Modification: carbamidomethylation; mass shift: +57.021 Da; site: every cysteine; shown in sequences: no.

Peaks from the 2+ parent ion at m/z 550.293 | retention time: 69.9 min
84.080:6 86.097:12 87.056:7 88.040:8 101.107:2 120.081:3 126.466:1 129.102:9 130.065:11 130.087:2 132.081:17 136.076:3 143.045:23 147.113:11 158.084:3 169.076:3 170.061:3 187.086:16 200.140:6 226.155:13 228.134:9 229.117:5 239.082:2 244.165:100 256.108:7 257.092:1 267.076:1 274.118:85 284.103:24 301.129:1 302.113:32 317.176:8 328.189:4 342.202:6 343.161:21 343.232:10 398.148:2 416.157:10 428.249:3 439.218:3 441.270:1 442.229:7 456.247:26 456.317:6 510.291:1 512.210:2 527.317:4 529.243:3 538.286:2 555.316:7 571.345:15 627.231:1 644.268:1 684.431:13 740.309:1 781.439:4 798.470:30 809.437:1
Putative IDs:
* DWNIDLVPK, probability 0.99
Share of listed intensity explained: 79%; Protein match: Rab GDP dissociation inhibitor (SMACR_01701, A0A8S9A132); Protein's organism: Sordaria macrospora; Observed mass: 1098.571 Da; Residues the ladder does not order: D1-W2
Marked peaks: 84.080 is immonium K-NH3, 86.097 is immonium L/I, 87.056 is immonium N, 88.040 is a1, 101.107 is immonium K, 129.102 is y1-H2O, 130.087 is y1-NH3, 147.113 is y1, 200.140 is NI-CO internal, 226.155 is y2-H2O, 228.134 is NI internal, 229.117 is ID internal, 244.165 is y2, 274.118 is a2, 284.103 is b2-H2O, 301.129 is WN internal, 302.113 is b2, 328.189 is DLV internal, 342.202 is IDL internal, 343.161 is NID internal, 343.232 is y3, 398.148 is b3-H2O, 416.157 is b3, 441.270 is IDLV internal, 456.247 is NIDL internal, 456.317 is y4, 512.210 is b4-NH3, 529.243 is b4, 571.345 is y5, 644.268 is b5, 684.431 is y6, 781.439 is y7-NH3, 798.470 is y7

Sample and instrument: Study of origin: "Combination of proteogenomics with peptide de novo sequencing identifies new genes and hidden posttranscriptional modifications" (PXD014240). Organism of origin: Sordaria macrospora. Conditions of this sample: strain: R19027 (wild type); genotype: wild type; genome: PRJNA391581; material: mycelium; time: 7 days; medium: BMM liquid medium; method: trypsin digestion, pH 8. Protease for the digest: trypsin.